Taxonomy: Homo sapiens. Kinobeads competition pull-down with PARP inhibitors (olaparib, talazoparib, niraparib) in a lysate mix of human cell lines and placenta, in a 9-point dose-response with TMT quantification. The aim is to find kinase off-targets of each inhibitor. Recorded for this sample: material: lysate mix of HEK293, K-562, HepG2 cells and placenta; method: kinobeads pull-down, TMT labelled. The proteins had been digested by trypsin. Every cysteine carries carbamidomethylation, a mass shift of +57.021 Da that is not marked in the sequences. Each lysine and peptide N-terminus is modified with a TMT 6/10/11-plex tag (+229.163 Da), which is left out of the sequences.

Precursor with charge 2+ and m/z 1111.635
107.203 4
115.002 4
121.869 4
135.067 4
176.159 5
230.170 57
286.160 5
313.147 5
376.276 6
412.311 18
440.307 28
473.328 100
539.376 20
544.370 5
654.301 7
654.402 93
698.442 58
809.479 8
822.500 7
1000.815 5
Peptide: PLVDPACITSIQPGAPK
Certainty: confident, 99%
Calculated monoisotopic mass: 2221.2546 Da
Intensity explained: 90%
Measured neutral mass: 2221.255 Da
Fragment assignments: 473.328 (y2); 654.402 (b4); 698.442 (y5); 230.170 (intact tag); 440.307 (b2); 539.376 (b3); 412.311 (a2); 809.479 (y6-NH3); 822.500 (b6); 376.276 (y1); 544.370 (y3)